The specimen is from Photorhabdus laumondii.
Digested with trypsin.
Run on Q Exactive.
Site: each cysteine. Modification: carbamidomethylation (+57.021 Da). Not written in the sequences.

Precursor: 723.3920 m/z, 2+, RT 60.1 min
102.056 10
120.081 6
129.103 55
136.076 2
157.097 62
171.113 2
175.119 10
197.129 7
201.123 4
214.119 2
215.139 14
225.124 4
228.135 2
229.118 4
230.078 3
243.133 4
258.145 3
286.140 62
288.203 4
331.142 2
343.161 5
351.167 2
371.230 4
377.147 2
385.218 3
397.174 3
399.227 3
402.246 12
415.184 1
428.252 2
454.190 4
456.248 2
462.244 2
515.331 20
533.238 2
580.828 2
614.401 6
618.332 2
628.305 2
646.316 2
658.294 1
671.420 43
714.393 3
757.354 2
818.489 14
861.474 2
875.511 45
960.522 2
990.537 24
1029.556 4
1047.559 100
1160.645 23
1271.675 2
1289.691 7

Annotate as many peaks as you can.
175.12 → y1 +R
288.20 → y2 +L
402.25 → y3 +N
515.33 → y4 +I
614.40 → y5 +V
671.42 → y6 +G
818.49 → y7 +F
875.51 → y8 +G
990.54 → y9 +D
1047.56 → y10 +G
1160.65 → y11 +I
580.83 → y11^2
1289.69 → y12 +E
157.10 → b2 +GV
286.14 → b3 +E
399.23 → b4 +I
456.25 → b5 +G
1271.68 → b13
385.22 → y3-17
1029.56 → y10-18
757.35 → b8-18
129.10 → a2
258.15 → a3
371.23 → a4
428.25 → a5
714.39 → precursor-18^2
171.11 → IG internal
201.12 → VE-28 internal
215.14 → EI-28 internal
225.12 → EI-18 internal
228.14 → IN internal
229.12 → VE internal
230.08 → GDG internal
243.13 → EI internal
343.16 → IGDG internal
377.15 → GDGF internal
415.18 → EIGD internal
102.06 → Imm-E
120.08 → Imm-F

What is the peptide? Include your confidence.
GVEIGDGFGVINLR
Confidence: 0.99
Not ruled out: none in contention

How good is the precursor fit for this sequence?
Calc. m/z 723.3910, error +1.4 ppm.

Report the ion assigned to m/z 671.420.
It is y6 at m/z 671.420: the last 6 residues (GVINLR), charge 1+.